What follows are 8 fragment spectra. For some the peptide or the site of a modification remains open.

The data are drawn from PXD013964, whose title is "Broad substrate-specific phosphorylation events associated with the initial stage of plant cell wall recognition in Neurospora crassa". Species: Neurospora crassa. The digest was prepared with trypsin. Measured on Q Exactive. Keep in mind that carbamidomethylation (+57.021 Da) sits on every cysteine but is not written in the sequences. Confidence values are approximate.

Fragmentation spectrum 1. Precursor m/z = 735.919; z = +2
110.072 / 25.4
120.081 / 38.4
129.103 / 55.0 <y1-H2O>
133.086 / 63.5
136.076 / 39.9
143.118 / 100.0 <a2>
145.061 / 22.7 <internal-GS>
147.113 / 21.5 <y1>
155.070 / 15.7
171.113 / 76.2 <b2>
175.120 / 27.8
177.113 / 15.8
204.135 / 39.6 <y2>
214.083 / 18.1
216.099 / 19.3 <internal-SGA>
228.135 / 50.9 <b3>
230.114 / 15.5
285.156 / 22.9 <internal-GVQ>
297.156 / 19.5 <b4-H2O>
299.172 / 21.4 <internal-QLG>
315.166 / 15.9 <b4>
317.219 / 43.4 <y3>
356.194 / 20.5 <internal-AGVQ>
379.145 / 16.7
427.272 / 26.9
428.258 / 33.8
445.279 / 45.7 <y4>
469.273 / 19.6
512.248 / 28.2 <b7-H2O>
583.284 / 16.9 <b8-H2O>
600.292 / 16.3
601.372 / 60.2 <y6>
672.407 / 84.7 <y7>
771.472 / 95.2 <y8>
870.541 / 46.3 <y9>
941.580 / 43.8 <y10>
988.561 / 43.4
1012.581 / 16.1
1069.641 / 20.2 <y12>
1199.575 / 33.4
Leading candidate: GLGSSGAAVVAGVQLGK
Estimated probability: 0.99
Monoisotopic mass: 1469.8202 Da; Share of listed intensity explained: 68%; Protein: Homoserine kinase (thr-4, Q1K791)

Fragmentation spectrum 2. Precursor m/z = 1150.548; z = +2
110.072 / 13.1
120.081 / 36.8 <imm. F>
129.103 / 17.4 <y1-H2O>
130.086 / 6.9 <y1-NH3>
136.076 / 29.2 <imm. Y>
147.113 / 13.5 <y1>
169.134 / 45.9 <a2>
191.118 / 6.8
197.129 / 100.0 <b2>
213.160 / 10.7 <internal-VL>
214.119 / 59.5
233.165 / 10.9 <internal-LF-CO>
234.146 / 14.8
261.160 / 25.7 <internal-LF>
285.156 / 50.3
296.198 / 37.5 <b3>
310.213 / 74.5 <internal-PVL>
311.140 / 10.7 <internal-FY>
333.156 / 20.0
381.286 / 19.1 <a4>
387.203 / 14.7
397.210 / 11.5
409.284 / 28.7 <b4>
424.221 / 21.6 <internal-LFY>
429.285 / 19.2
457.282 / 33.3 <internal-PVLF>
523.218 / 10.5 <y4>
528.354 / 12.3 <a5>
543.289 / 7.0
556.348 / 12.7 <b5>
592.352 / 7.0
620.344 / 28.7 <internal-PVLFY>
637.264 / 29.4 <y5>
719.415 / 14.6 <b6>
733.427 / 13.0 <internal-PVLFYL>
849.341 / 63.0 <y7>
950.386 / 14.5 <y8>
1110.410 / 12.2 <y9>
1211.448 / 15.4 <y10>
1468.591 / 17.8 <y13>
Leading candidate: VPVLFYLSGLTCTPDNCSEK
Estimated probability: 0.99
Monoisotopic mass: 2299.0865 Da; Share of listed intensity explained: 77%; Protein: S-formylglutathione hydrolase (NCU00173, Q7RXB4)

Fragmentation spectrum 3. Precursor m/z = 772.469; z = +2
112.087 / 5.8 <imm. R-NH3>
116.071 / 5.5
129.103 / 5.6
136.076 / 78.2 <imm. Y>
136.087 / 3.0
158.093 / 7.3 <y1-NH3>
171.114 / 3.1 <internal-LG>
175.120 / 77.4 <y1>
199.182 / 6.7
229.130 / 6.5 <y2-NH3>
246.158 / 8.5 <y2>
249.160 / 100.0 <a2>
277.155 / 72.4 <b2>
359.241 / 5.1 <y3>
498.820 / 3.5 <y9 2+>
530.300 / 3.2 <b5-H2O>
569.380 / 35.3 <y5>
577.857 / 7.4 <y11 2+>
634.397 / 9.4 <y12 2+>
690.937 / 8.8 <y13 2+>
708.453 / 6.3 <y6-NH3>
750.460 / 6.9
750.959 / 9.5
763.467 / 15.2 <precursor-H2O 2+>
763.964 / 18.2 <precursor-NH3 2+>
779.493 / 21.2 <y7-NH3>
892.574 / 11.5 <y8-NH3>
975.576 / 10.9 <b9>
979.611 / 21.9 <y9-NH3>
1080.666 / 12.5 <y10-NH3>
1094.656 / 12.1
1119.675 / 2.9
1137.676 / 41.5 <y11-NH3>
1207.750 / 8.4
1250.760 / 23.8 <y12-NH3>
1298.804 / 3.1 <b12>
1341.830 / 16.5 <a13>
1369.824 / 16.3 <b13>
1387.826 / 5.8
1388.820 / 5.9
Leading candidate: YLLGTSLARPIIAR
Estimated probability: 0.99
Monoisotopic mass: 1542.9246 Da; Share of listed intensity explained: 90%; Protein: Argininosuccinate synthase (arg-1, V5IPG7)

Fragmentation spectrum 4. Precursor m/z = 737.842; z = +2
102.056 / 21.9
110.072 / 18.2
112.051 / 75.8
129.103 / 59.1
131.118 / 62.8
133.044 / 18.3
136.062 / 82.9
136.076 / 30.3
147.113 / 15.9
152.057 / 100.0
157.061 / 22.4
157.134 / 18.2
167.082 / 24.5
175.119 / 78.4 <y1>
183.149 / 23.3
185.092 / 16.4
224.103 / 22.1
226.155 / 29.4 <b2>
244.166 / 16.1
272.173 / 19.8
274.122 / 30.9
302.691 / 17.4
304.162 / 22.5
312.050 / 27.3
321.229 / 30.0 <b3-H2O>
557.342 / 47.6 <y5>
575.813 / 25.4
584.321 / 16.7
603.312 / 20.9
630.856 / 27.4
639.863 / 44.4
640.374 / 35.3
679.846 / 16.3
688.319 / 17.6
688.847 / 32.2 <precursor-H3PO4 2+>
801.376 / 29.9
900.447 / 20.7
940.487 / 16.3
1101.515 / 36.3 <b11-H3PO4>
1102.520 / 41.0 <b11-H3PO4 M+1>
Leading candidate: KPLS(ph)SSAS(ph)PLATR
Estimated probability: 0.30
Next best: KPLSS(ph)SAS(ph)PLATR (confidence 0.20); KPLSSS(ph)AS(ph)PLATR (confidence 0.15); KPLSS(ph)S(ph)ASPLATR (confidence 0.05)
Localization is not certain.

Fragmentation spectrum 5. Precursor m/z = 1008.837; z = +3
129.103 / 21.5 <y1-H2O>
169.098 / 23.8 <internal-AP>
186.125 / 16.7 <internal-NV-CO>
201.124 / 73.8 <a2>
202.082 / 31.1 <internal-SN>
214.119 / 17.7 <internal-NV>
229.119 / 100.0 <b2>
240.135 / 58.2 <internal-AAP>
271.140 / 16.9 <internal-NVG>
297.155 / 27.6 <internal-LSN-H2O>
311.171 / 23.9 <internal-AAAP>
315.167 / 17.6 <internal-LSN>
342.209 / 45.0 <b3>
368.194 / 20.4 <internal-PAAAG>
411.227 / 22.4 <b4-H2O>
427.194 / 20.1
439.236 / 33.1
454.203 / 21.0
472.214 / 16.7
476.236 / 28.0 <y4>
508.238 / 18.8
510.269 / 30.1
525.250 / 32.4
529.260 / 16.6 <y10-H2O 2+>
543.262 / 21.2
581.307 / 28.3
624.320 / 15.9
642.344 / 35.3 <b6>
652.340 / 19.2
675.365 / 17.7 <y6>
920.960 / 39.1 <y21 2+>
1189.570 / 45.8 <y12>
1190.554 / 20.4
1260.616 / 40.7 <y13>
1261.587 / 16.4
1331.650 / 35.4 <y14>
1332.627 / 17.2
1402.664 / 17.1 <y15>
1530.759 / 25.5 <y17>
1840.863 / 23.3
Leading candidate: DLLSNVGSGGAAAAPAAAGAAAAGGAAEEAKAEEK
Estimated probability: 0.90
Monoisotopic mass: 3023.4796 Da; Share of listed intensity explained: 71%; Protein: Large ribosomal subunit protein P1 (NCU08960, Q7S796)

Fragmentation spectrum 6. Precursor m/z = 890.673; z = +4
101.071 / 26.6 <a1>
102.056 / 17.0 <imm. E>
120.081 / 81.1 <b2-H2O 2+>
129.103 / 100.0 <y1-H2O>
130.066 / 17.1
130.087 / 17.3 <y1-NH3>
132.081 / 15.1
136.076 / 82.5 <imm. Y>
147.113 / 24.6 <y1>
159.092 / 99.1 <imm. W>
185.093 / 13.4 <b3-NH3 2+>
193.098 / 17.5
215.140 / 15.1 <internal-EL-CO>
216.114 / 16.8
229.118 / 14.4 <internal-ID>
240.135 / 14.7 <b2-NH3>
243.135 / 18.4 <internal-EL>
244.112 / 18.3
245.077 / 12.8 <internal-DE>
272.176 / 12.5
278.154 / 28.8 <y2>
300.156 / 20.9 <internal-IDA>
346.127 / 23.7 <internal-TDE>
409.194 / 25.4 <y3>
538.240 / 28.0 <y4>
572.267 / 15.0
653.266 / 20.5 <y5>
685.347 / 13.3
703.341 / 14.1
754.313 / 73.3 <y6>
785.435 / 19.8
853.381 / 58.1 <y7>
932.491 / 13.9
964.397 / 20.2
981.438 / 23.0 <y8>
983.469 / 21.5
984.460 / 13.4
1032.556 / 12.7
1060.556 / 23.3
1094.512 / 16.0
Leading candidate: QKEQFSDGVGYGWIDALKDQAELQVTDEMMK
Estimated probability: 0.90
Monoisotopic mass: 3558.6647 Da; Share of listed intensity explained: 75%; Protein: asparagine synthase (glutamine-hydrolyzing) (NCU04303, Q1K728)

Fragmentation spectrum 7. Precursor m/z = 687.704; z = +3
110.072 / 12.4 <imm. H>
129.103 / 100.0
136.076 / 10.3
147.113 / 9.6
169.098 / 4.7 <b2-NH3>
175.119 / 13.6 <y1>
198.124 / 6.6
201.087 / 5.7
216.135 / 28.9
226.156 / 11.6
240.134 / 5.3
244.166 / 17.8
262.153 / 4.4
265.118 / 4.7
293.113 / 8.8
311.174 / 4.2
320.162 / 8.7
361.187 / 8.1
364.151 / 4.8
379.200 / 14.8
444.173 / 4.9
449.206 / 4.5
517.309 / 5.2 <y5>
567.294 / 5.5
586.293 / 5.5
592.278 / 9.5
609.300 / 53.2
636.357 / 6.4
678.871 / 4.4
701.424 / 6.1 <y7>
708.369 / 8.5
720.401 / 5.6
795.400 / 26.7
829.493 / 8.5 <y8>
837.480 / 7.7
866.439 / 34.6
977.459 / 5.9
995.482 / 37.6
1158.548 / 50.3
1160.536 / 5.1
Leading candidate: KGGVVTHSSGNHAQALSLAAR
Estimated probability: 0.60

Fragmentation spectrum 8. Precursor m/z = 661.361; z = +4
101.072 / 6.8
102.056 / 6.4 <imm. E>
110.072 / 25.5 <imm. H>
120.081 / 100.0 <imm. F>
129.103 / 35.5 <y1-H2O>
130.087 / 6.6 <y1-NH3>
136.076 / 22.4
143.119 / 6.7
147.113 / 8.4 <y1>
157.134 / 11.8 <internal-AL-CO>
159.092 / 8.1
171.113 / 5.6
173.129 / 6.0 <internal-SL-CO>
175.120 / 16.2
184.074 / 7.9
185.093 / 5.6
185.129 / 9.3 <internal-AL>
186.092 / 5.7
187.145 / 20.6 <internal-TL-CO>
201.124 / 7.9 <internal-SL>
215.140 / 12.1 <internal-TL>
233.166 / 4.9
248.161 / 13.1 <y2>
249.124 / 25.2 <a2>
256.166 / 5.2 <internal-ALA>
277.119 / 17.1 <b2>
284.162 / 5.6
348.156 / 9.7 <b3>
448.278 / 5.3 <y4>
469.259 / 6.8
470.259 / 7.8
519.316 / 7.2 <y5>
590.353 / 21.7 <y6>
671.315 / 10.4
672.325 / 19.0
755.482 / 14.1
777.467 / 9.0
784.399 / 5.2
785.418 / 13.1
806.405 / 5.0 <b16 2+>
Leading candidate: FEALAAHDALVHAHGALNTLAASLTK
Estimated probability: 0.90
Monoisotopic mass: 2641.3976 Da; Share of listed intensity explained: 67%; Protein: fumarate hydratase (tca-14, Q7S3Z6)